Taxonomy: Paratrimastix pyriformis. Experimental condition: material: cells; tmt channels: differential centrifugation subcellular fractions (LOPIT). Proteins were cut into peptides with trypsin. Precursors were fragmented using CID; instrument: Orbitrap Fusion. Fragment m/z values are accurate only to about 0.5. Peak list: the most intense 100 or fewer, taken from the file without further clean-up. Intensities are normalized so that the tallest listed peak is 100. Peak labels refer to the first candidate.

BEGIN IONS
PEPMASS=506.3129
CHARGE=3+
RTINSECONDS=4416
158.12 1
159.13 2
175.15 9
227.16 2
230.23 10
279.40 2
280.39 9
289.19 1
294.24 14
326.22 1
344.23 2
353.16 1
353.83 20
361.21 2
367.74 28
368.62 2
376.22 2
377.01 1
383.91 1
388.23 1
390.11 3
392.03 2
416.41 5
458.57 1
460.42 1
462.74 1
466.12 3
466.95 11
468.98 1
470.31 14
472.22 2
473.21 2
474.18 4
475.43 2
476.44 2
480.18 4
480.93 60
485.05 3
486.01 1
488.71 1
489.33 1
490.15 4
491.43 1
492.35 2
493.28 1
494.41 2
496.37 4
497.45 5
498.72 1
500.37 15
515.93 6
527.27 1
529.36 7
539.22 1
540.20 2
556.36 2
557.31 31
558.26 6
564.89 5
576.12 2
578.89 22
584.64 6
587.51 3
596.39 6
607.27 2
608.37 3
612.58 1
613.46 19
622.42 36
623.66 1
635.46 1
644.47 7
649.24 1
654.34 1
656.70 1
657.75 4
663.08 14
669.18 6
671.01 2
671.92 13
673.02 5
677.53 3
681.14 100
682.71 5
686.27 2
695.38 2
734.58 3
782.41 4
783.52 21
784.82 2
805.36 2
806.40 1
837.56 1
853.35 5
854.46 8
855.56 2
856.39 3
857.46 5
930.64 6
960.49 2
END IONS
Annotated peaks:
y1 175.15
b1^2+ 294.24
b2^2+ 367.74
b4^2+ 480.93
precursor-H2O^3+ 500.37
b5^2+ 529.36
y5 557.31
y5 isotope 558.26
b6^2+ 578.89
b1 587.51
b7-H2O^2+ 613.46
b7^2+ 622.42
b8-H2O^2+ 663.08
b8^2+ 671.92
b2 734.58
y7 783.52
y8 930.64
Best candidate: (+229.16)-K(+229.16)FPEPVSVR
Probability correct: 0.99
Competing matches: none found
Modifications: a TMT 6/10/11-plex tag on the N-terminus and a TMT 6/10/11-plex tag on K1; Formula: C65[13C]8H119N15[15N]2O17; Calculated mass: 1515.9179 Da; Precursor error: -0.7 ppm; Explained intensity: 46%; Neutral mass: 1515.917 Da; Order taken from the database: P3-E4